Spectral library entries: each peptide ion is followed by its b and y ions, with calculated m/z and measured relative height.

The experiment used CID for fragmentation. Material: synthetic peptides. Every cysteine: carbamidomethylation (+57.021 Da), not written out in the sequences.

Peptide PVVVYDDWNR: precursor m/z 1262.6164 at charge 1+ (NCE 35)
395.265 5 b(4)
475.241 92 y(3)
558.329 5 b(5)
590.268 100 y(4)
673.356 12 b(6)
705.295 7 y(5)
788.383 12 b(7)
868.358 7 y(6)
967.427 7 y(7)
974.462 6 b(8)
1066.495 7 y(8)
1088.505 9 b(9)
1165.564 4 y(9)

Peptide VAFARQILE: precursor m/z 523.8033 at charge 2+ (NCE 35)
148.060 4 y(1)
171.113 4 b(2)
261.145 42 y(2)
273.163 4 b(5)^2
318.181 4 b(3)
365.216 6 y(6)^2
374.229 4 y(3)
389.218 4 b(4)
393.735 27 b(7)^2
438.751 42 y(7)^2
450.277 79 b(8)^2
474.269 17 y(8)^2
502.287 13 y(4)
545.319 8 b(5)
658.388 15 y(5)
673.378 12 b(6)
729.425 19 y(6)
786.462 100 b(7)
876.494 31 y(7)
899.546 69 b(8)
947.531 4 y(8)

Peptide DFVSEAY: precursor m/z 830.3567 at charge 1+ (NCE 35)
253.118 1 y(2)
263.103 3 b(2)
362.171 8 b(3)
382.161 1 y(3)
449.203 3 b(4)
469.193 8 y(4)
568.261 5 y(5)
578.246 19 b(5)
649.283 100 b(6)

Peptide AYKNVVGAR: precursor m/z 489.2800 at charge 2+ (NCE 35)
175.119 5 y(1)
235.108 4 b(2)
246.156 2 y(2)
303.178 20 y(3)
363.203 14 b(3)
372.230 81 y(7)^2
402.246 39 y(4)
453.761 21 y(8)^2
477.246 13 b(4)
501.314 26 y(5)
576.314 14 b(5)
615.357 100 y(6)
675.382 9 b(6)
732.404 1 b(7)
743.452 26 y(7)
803.441 3 b(8)

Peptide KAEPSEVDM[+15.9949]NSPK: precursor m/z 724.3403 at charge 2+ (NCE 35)
244.166 6 y(2)
329.182 24 b(3)
331.198 3 y(3)
560.253 24 y(10)^2
592.276 30 y(5)
624.774 6 y(11)^2
642.309 9 b(6)
707.303 27 y(6)
741.378 6 b(7)
806.371 15 y(7)
856.405 39 b(8)
935.414 6 y(8)
1022.446 6 y(9)
1117.483 3 b(10)
1119.499 100 y(10)
1204.515 15 b(11)
1248.541 12 y(11)
1319.578 21 y(12)

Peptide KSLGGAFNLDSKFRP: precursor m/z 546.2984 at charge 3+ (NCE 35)
216.134 2 b(2)
272.172 2 y(2)
317.687 16 y(5)^2
329.218 1 b(3)
375.201 2 y(6)^2
386.240 1 b(4)
388.208 1 b(8)^2
419.240 14 y(3)
431.743 3 y(7)^2
443.261 1 b(5)
488.764 5 y(8)^2
502.264 9 b(10)^2
514.298 15 b(6)
562.298 2 y(9)^2
597.817 3 y(10)^2
626.328 6 y(11)^2
634.367 9 y(5)
654.838 25 y(12)^2
661.367 4 b(7)
683.362 4 b(13)^2
711.380 37 y(13)^2
749.394 10 y(6)
754.896 100 y(14)^2
761.412 5 b(14)^2
775.410 6 b(8)
862.478 3 y(7)
888.494 2 b(9)
976.521 3 y(8)
1003.521 6 b(10)
1090.553 1 b(11)

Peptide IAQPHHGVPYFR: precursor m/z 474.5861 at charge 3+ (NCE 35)
175.119 4 y(1)
185.128 13 b(2)
243.129 1 y(3)^2
274.153 2 b(5)^2
291.655 23 y(4)^2
313.187 13 b(3)
322.187 3 y(2)
341.190 2 y(5)^2
342.682 2 b(6)^2
371.193 12 b(7)^2
410.240 4 b(4)
420.727 66 b(8)^2
438.230 19 y(7)^2
469.254 11 b(9)^2
485.251 3 y(3)
506.759 10 y(8)^2
547.299 18 b(5)
550.785 2 b(10)^2
555.286 100 y(9)^2
582.303 45 y(4)
619.315 54 y(10)^2
624.320 3 b(11)^2
654.833 67 y(11)^2
681.372 3 y(5)
738.393 6 y(6)
840.448 7 b(8)
875.452 2 y(7)

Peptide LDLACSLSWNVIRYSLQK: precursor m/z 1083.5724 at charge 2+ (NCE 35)
342.202 1 b(3)
388.255 2 y(3)
413.239 1 b(4)
475.287 4 y(4)
573.270 1 b(5)
638.351 8 y(5)
660.302 2 b(6)
764.901 2 b(13)^2
773.386 3 b(7)
794.452 23 y(6)
797.441 4 y(13)^2
846.432 2 b(14)^2
860.418 2 b(8)
877.456 10 y(14)^2
889.948 2 b(15)^2
907.536 16 y(7)
912.975 6 y(15)^2
946.490 1 b(16)^2
969.517 100 y(16)^2
1006.604 9 y(8)
1010.520 5 b(17)^2
1027.030 2 y(17)^2
1046.498 2 b(9)
1120.647 19 y(9)
1160.541 3 b(10)
1259.609 4 b(11)
1306.727 15 y(10)
1372.693 2 b(12)
1393.759 23 y(11)
1506.843 6 y(12)
1528.794 10 b(13)
1593.875 7 y(13)
1691.857 5 b(14)
1753.905 3 y(14)
1778.889 5 b(15)
1891.974 10 b(16)

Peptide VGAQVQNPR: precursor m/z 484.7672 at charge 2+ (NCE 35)
157.097 7 b(2)
175.119 12 y(1)
228.134 12 b(3)
257.640 10 y(4)^2
272.172 48 y(2)
307.174 2 y(5)^2
356.193 39 b(4)
371.204 15 y(6)^2
386.215 56 y(3)
406.722 27 y(7)^2
435.233 20 y(8)^2
455.261 49 b(5)
514.273 100 y(4)
583.320 22 b(6)
613.342 86 y(5)
697.363 18 b(7)
741.400 21 y(6)
794.416 4 b(8)
812.437 8 y(7)
869.459 13 y(8)

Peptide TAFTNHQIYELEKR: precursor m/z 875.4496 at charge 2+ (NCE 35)
303.214 35 y(2)
320.160 2 b(3)
421.208 4 b(4)
432.257 15 y(3)
475.769 4 y(7)^2
535.251 7 b(5)
539.798 4 y(8)^2
545.341 43 y(4)
608.328 19 y(9)^2
659.825 4 b(11)^2
665.349 20 y(10)^2
672.310 28 b(6)
674.383 33 y(5)
715.873 50 y(11)^2
724.346 6 b(12)^2
788.394 4 b(13)^2
789.407 94 y(12)^2
800.369 52 b(7)
824.926 13 y(13)^2
837.446 100 y(6)
913.453 44 b(8)
950.531 80 y(7)
1076.516 13 b(9)
1078.589 96 y(8)
1205.559 26 b(10)
1215.648 67 y(9)
1318.643 15 b(11)
1329.691 24 y(10)
1430.739 22 y(11)
1447.685 54 b(12)
1575.780 26 b(13)
1577.807 6 y(12)

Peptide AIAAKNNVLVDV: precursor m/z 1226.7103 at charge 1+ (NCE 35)
455.298 2 b(5)
569.341 13 b(6)
683.383 6 b(7)
782.452 33 b(8)
895.536 26 b(9)
900.515 8 y(8)
971.552 11 y(9)
994.604 100 b(10)
1042.589 9 y(10)
1109.631 72 b(11)